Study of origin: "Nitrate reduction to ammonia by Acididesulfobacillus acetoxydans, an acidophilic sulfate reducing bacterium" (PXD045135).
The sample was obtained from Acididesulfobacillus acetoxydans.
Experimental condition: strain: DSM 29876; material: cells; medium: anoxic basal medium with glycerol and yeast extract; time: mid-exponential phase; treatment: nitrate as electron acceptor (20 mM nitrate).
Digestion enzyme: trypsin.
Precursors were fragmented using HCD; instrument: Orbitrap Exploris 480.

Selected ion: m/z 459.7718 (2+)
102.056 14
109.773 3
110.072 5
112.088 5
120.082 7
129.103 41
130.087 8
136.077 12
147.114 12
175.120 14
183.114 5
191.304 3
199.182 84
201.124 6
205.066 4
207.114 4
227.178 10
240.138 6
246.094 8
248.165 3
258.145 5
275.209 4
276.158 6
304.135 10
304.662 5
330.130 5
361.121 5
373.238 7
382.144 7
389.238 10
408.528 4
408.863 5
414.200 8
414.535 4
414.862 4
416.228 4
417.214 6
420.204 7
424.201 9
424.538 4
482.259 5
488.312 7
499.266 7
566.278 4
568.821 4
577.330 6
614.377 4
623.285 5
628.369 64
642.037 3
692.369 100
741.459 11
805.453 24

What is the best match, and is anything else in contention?
1. LIGM[Oxidation]VLEK: 0.99

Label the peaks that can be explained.
y6 at 692.37 | a2 at 199.18 | y6-CH4SO at 628.37 | y1-H2O at 129.10 | y7 at 805.45 | immonium E at 102.06 | y1 at 147.11 | y7-CH4SO at 741.46 | int(GM[Oxidation]V) at 304.14 | y3 at 389.24 | b2 at 227.18 | y1-NH3 at 130.09 | y4 at 488.31 | y2 at 276.16 | y2-H2O at 258.15 | int(GM[Oxidation]) at 205.07

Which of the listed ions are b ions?
b2.

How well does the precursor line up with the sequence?
m/z calculated: 459.7701. Resulting error: +3.8 ppm.